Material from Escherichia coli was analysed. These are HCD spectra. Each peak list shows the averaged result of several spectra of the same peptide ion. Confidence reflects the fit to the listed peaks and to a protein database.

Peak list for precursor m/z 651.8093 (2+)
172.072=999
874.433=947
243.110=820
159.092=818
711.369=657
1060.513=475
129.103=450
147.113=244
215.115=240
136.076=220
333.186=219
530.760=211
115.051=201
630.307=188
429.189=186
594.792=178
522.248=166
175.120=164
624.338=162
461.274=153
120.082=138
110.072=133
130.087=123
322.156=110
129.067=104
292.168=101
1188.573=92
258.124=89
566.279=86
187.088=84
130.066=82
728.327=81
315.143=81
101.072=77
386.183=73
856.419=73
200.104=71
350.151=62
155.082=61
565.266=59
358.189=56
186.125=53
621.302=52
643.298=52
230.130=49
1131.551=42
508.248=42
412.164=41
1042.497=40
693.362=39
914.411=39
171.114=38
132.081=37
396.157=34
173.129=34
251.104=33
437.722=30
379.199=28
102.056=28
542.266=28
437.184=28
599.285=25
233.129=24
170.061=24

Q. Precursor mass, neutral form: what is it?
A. Result 1301.604 Da; calc: (m/z − 1.00728) × 2.

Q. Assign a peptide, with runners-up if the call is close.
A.
1. [Carbamyl]-AGAWYSYKGEK - 99%

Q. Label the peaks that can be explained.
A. 172.072 -> b2, 874.433 -> y7, 243.110 -> b3, 159.092 -> W immonium, 711.369 -> y6, 1060.513 -> y8, 129.103 -> y1-H2O, 147.113 -> y1, 215.115 -> a3, 136.076 -> Y immonium, 530.760 -> y8++, 115.051 -> b1, 429.189 -> b4, 594.792 -> y10++, 522.248 -> y8-NH3++, 624.338 -> y5, 461.274 -> y4, 130.087 -> y1-NH3, 322.156 -> WY-CO internal, 129.067 -> GA internal, 292.168 -> YK internal, 1188.573 -> y10, 258.124 -> AW internal, 566.279 -> y9++, 315.143 -> GAW internal, 101.072 -> GA-CO internal, 856.419 -> y7-H2O, 350.151 -> WY internal, 186.125 -> KG internal, 643.298 -> parent-NH3++, 230.130 -> AW-CO internal, 1131.551 -> y9, 1042.497 -> y8-H2O, 693.362 -> y6-H2O, 251.104 -> YS internal, 437.722 -> y7++, 379.199 -> SYK internal, 102.056 -> E immonium, 542.266 -> YSYK internal, 437.184 -> WYS internal